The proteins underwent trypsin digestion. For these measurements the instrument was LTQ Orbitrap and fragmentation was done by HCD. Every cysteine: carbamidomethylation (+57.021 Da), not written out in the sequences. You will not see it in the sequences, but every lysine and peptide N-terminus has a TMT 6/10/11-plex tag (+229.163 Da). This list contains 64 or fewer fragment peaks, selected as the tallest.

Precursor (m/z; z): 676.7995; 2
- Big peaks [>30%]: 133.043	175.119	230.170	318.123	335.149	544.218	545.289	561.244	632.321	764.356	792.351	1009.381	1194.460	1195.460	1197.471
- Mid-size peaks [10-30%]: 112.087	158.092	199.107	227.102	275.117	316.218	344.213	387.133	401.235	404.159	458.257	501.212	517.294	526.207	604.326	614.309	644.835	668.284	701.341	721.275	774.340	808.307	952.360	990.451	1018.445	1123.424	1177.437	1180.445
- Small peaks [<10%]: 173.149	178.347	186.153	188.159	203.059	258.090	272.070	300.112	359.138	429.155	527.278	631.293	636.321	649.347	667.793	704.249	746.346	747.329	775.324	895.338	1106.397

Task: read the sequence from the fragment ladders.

In neutral form, the 2+ precursor at m/z 676.7995 has a mass of 1351.584 Da.

Starting from water plus a proton (19.018), the y series reads from the C-terminus:
y1 175.119: +156.101 = R
y2 335.149: +160.030 = C(+57.02)
y4 561.244: +226.095 = a gap that may be E + P (this step gives no order)
y5 721.275: +160.031 = C(+57.02)
y6 808.307: +87.032 = S
y7 895.338: +87.031 = S
y8 952.360: +57.022 = G
y9 1009.381: +57.021 = G
Last y -> MH+ (whole peptide): 343.21 = N with the terminal +229.16

The b ions, taken from the N-terminus, build up from a proton (1.007):
b1 344.213: +343.206 = N with the terminal +229.16
b2 401.235: +57.022 = G
b3 458.257: +57.022 = G
b4 545.289: +87.032 = S
b5 632.321: +87.032 = S
b6 792.351: +160.030 = C(+57.02)
b8 1018.445: +226.094 = a gap that may be E + P (this step gives no order)
What remains between the final b ion and the whole peptide (MH+, less water)? 316.14 = a gap that may be C(+57.02) + R (this step gives no order)

Result: NGGSSC[gap 226.094]CR, incomplete where a mass is shown.

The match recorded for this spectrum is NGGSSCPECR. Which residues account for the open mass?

226.094: PE, 226.095 by calculation
The peptide's calculated mass is 1351.581 Da.

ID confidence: 0.99
Fragment annotation:
112.087  immonium R-NH3
133.043  immonium C(cam)
158.092  y1-NH3
175.119  y1
199.107  internal PE-CO
227.102  internal PE
230.170  tag ion
258.090  internal CP
316.218  a1
318.123  y2-NH3
335.149  y2
344.213  b1
387.133  internal CPE
401.235  b2
458.257  b3
517.294  a4
527.278  b4-H2O
544.218  y4-NH3
545.289  b4
561.244  y4
604.326  a5
614.309  b5-H2O
632.321  b5
667.793  p-H2O^2
668.284  p-NH3^2
704.249  y5-NH3
721.275  y5
764.356  a6
774.340  b6-H2O
775.324  b6-NH3
792.351  b6
808.307  y6
895.338  y7
952.360  y8
990.451  a8
1009.381  y9
1018.445  b8